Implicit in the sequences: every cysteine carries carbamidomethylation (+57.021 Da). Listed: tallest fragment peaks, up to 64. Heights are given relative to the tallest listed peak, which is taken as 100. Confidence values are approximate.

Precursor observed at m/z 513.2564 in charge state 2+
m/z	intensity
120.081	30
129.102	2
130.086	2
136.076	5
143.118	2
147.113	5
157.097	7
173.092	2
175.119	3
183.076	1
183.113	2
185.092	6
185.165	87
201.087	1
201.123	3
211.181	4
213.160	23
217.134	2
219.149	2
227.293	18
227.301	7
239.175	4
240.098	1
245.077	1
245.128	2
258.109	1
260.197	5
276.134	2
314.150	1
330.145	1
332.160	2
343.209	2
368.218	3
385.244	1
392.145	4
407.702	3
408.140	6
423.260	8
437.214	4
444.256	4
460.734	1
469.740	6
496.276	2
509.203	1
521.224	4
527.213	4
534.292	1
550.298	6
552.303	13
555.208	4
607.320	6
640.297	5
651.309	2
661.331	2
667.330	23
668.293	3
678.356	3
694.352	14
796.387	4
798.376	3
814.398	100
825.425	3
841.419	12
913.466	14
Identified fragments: {"175.119": "y1", "343.209": "y3", "444.256": "y4", "607.320": "y5", "694.352": "y6", "841.419": "y7", "469.740": "y8++", "185.092": "b2", "332.160": "b3", "460.734": "y8-H2O++", "314.150": "b3-H2O", "157.097": "a2", "120.081": "imm. F", "136.076": "imm. Y"}
Call: SPFSYTAPR (prob. 98%)
Modifications: none
Elemental formula: C47H68N12O14
Error: +0.4 ppm
Explained intensity: 20%
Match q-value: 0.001
From protein: Integrin beta-5 (ITGB5, P18084)
Taxon: Homo sapiens
Precursor neutral mass: 1024.498 Da
Termini: one end was not made by the enzyme
Order not shown by the fragments: A7-P8

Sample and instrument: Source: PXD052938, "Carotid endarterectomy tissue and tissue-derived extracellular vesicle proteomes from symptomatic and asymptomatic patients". The origin of the sample is Homo sapiens. Digestion: trypsin. Mass spectrometer Orbitrap Exploris 480, fragmentation HCD.